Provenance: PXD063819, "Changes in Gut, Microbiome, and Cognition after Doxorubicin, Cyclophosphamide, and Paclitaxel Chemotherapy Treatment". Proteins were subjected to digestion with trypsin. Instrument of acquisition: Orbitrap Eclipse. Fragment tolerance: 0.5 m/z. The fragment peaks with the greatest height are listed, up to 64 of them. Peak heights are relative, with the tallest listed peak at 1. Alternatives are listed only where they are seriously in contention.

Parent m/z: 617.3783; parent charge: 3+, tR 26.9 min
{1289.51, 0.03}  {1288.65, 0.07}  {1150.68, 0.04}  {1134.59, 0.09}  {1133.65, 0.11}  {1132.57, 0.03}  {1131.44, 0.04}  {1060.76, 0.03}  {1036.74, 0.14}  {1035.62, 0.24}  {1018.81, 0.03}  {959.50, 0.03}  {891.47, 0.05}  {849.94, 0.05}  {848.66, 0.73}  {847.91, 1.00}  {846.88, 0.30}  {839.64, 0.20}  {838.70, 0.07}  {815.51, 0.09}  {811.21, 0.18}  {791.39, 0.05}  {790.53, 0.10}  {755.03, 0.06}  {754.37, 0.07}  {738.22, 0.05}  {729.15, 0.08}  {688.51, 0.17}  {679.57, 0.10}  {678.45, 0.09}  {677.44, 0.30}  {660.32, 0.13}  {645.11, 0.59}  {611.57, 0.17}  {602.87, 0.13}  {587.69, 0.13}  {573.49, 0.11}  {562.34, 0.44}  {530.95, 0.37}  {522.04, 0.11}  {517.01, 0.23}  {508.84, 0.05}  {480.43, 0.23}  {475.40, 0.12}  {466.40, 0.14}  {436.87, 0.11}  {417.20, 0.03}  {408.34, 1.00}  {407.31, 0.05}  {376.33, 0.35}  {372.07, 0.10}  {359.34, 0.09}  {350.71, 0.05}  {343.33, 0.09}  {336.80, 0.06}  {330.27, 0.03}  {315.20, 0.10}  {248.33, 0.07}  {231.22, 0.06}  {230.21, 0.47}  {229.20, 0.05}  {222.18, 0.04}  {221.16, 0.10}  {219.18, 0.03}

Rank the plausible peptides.
[TMT6plex]-IK[TMT6plex]DGSTIDSVK[TMT6plex]
Assignment confidence: 99%

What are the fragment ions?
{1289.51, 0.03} [b8 iso1]  {1288.65, 0.07} [b8]  {1150.68, 0.04} [y9]  {1134.59, 0.09} [y9-NH3 iso1]  {1133.65, 0.11} [y9-NH3]  {1132.57, 0.03} [unassigned]  {1131.44, 0.04} [unassigned]  {1060.76, 0.03} [b6]  {1036.74, 0.14} [y8 iso1]  {1035.62, 0.24} [y8]  {1018.81, 0.03} [unassigned]  {959.50, 0.03} [b5]  {891.47, 0.05} [y6]  {849.94, 0.05} [unassigned]  {848.66, 0.73} [unassigned]  {847.91, 1.00} [unassigned]  {846.88, 0.30} [unassigned]  {839.64, 0.20} [unassigned]  {838.70, 0.07} [unassigned]  {815.51, 0.09} [b3]  {811.21, 0.18} [unassigned]  {791.39, 0.05} [y5 iso1]  {790.53, 0.10} [y5]  {755.03, 0.06} [unassigned]  {754.37, 0.07} [y10++]  {738.22, 0.05} [b10++]  {729.15, 0.08} [b10-H2O++]  {688.51, 0.17} [b9++]  {679.57, 0.10} [b9-H2O++]  {678.45, 0.09} [y4 iso1]  {677.44, 0.30} [y4]  {660.32, 0.13} [y4-NH3]  {645.11, 0.59} [b8++]  {611.57, 0.17} [precursor-H2O+++]  {602.87, 0.13} [unassigned]  {587.69, 0.13} [b7++]  {573.49, 0.11} [unassigned]  {562.34, 0.44} [y3]  {530.95, 0.37} [b6++]  {522.04, 0.11} [b6-H2O++]  {517.01, 0.23} [unassigned]  {508.84, 0.05} [unassigned]  {480.43, 0.23} [b5++]  {475.40, 0.12} [y2]  {466.40, 0.14} [unassigned]  {436.87, 0.11} [b4++]  {417.20, 0.03} [unassigned]  {408.34, 1.00} [b3++]  {407.31, 0.05} [unassigned]  {376.33, 0.35} [y1]  {372.07, 0.10} [unassigned]  {359.34, 0.09} [y1-NH3]  {350.71, 0.05} [b2++]  {343.33, 0.09} [b1]  {336.80, 0.06} [unassigned]  {330.27, 0.03} [unassigned]  {315.20, 0.10} [a1]  {248.33, 0.07} [unassigned]  {231.22, 0.06} [unassigned]  {230.21, 0.47} [unassigned]  {229.20, 0.05} [unassigned]  {222.18, 0.04} [unassigned]  {221.16, 0.10} [unassigned]  {219.18, 0.03} [unassigned]

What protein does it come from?
PDZ domain-containing protein GIPC2 (Gipc2, Q9Z2H7), residues 144 to 154.

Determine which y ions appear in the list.
y1, y2, y3, y4, y5, y6, y8, y9 and y10.

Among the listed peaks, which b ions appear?
b1, b2, b3, b4, b5, b6, b7, b8, b9 and b10.